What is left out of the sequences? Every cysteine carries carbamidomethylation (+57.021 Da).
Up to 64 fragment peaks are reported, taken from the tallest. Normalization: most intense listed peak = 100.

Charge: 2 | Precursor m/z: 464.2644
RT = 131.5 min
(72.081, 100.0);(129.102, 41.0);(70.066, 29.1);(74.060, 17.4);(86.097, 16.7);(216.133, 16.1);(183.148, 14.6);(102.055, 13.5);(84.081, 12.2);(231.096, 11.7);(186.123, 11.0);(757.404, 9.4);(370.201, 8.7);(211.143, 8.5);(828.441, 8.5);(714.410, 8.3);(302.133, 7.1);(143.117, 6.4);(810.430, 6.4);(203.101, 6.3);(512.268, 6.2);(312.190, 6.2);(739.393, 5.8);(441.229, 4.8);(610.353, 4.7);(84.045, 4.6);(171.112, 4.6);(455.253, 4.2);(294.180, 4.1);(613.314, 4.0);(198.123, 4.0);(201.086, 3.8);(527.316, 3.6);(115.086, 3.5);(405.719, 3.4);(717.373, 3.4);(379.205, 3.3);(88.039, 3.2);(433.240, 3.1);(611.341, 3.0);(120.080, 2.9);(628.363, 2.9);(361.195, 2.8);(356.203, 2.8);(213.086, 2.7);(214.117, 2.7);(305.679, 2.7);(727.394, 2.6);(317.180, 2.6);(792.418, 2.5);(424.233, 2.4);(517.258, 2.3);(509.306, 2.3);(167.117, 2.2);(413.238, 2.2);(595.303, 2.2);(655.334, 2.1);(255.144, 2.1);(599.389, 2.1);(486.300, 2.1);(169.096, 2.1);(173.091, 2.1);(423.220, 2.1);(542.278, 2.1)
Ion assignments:
486.30 → y4
599.39 → y5 +I
714.41 → y6 +D
214.12 → b2 +NV
255.14 → y2-NH3
186.12 → a2
455.25 → precursor-H2O 2+
294.18 → int(TIP-H2O)
312.19 → int(TIP)
70.07 → imm P
72.08 → imm V
74.06 → imm T
86.10 → imm L/I
88.04 → imm D
Best hit: NVDITIPR - 40%; else NVDLTIPR - 40%
Leucine and isoleucine cannot be told apart here.

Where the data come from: Sample conditions: organism: Synechococcus; treatment: cyanophage infection. The protease here was trypsin. MS instrument: Q Exactive | fragmentation: HCD.